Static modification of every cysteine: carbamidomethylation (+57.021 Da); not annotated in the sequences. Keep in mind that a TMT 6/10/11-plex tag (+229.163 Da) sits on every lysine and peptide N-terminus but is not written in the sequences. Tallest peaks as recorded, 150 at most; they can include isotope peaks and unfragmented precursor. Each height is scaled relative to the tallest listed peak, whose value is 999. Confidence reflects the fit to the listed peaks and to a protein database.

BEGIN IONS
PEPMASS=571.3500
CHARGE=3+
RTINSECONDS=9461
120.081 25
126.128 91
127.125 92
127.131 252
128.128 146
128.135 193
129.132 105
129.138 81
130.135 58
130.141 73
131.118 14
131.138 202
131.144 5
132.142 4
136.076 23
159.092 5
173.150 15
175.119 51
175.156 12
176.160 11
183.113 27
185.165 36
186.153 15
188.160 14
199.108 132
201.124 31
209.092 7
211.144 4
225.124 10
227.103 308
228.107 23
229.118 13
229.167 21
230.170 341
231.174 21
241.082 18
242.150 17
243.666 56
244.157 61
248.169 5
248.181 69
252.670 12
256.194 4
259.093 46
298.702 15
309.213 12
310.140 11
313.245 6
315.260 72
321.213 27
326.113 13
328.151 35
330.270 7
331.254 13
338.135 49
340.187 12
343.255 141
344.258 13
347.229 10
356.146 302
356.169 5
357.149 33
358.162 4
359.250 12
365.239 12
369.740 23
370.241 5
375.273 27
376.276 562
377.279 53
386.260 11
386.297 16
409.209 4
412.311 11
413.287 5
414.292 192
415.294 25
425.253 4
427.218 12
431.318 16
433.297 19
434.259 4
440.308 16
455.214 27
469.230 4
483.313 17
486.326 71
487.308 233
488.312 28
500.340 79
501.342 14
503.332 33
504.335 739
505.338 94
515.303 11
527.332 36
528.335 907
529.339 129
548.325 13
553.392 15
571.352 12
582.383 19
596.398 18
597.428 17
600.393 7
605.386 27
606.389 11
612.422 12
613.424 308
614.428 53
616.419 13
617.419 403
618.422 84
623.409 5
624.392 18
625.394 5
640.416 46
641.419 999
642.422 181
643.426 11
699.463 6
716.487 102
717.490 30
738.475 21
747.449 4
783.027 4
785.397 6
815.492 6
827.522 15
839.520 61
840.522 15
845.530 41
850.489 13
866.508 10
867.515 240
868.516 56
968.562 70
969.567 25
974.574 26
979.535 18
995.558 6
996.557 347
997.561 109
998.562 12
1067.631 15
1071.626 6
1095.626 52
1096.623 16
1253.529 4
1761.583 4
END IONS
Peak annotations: y1 = 376.276, y2 = 504.335, y2^2+ = 252.670, y3 = 617.419, y3^2+ = 309.213, y4 = 716.487, y5 = 845.530, y6 = 974.574, y7 = 1071.626, b1 = 343.255, b2 = 414.292, b3 = 528.335, b4 = 641.419, b5 = 738.475, b6 = 867.515, b7 = 996.557, b8 = 1095.626, y1-NH3 = 359.250, y2-H2O = 486.326, y2-NH3 = 487.308, y2-NH3^2+ = 244.157, y3-NH3 = 600.393, y4-NH3 = 699.463, y5-H2O = 827.522, b4-H2O = 623.409, b4-NH3 = 624.392, b6-NH3 = 850.489, b7-NH3 = 979.535, a1 = 315.260, a2 = 386.297, a3 = 500.340, a4 = 613.424, a6 = 839.520, a7 = 968.562, a8 = 1067.631, precursor^3+ = 571.352, internal PE-CO = 199.108, internal EV-CO = 201.124, internal PE-H2O = 209.092, internal LP = 211.144, internal PE = 227.103, internal EV = 229.118, internal EE-H2O = 241.082, internal IQ = 242.150, internal EE = 259.093, internal PEE-H2O = 338.135, internal LPE = 340.187, internal PEE = 356.146, internal EEV = 358.162, internal PEEV = 455.214, internal LPEE = 469.230, cleaved tag = 230.170, reporter ion = 126.128, reporter ion = 127.125, reporter ion = 127.131, reporter ion = 128.128, reporter ion = 128.135, reporter ion = 129.132, reporter ion = 129.138, reporter ion = 130.135, reporter ion = 130.141, reporter ion = 131.138, reporter ion = 131.144, reporter ion M+1 = 132.142, internal PE M+1 = 228.107, cleaved tag M+1 = 231.174, b1 M+1 = 344.258, internal PEE M+1 = 357.149, y1 M+1 = 377.279, b2 M+1 = 415.294, y2-NH3 M+1 = 488.312, a3 M+1 = 501.342, y2 M+1 = 505.338, b3 M+1 = 529.339, a4 M+1 = 614.428, y3 M+1 = 618.422, b4-NH3 M+1 = 625.394, b4 M+1 = 642.422, b4 M+2 = 643.426, y4 M+1 = 717.490, a6 M+1 = 840.522, b6 M+1 = 868.516, a7 M+1 = 969.567, b7 M+1 = 997.561, b7 M+2 = 998.562, b8 M+1 = 1096.623
Best hit: LANLPEEVIQK, probability 0.99
Monoisotopic mass: 1711.0286 Da | Precursor mass error: -0.2 ppm | Backbone bonds with an ion: 10 of 10 | Taxon: Homo sapiens | Measured neutral mass: 1711.028 Da | Order not fixed by the main ion series: none

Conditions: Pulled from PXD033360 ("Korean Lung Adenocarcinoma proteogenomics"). Species of origin: Homo sapiens. Conditions of this sample: material: lung tissue; clinical group: never-smoker lung adenocarcinoma without EGFR or ALK alteration; extract: tryptic peptides, high-pH reversed-phase fraction, global proteome; fraction: 23. Enzyme used for proteolysis: trypsin. The instrument in this experiment was Q Exactive; ions were fragmented by HCD.